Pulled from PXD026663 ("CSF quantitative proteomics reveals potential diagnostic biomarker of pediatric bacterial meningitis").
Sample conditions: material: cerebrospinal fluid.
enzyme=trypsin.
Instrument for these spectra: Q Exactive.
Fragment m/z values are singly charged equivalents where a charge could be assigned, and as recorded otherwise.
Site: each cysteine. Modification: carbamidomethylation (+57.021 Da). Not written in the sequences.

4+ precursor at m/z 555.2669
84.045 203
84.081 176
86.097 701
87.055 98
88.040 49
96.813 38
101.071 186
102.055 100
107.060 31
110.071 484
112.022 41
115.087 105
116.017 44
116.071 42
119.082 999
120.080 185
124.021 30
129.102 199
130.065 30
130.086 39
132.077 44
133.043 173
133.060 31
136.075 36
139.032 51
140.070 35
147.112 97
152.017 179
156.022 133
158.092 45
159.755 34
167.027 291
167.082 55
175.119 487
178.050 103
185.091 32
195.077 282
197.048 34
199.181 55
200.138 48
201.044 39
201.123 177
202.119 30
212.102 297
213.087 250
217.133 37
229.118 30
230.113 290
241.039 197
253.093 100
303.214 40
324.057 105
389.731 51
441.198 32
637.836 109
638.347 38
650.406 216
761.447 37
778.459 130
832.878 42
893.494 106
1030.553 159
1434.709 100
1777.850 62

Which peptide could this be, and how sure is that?
1) TQPNLDN[+0.9840]CPFHDQPHLKR: 0.95

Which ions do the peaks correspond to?
175.119 is y1+ | 303.214 is y2+ | 650.406 is y5+ | 778.459 is y6+ | 389.731 is y6++ | 893.494 is y7+ | 1030.553 is y8+ | 637.836 is y10++ | 1434.709 is y11+ | 832.878 is y13++ | 1777.850 is y14+ | 230.113 is b2+ | 158.092 is y1-NH3+ | 200.138 is y3-NH3++ | 761.447 is y6-NH3+ | 212.102 is b2-H2O+ | 213.087 is b2-NH3+ | 202.119 is a2+ | 201.123 is LD-CO internal | 229.118 is LD internal | 253.093 is HD internal | 84.045 is immonium Q-NH3 | 84.081 is immonium K-NH3 | 86.097 is immonium L/I | 87.055 is immonium N | 88.040 is immonium D | 101.071 is immonium Q | 110.071 is immonium H | 120.080 is immonium F | 133.043 is immonium C(cam)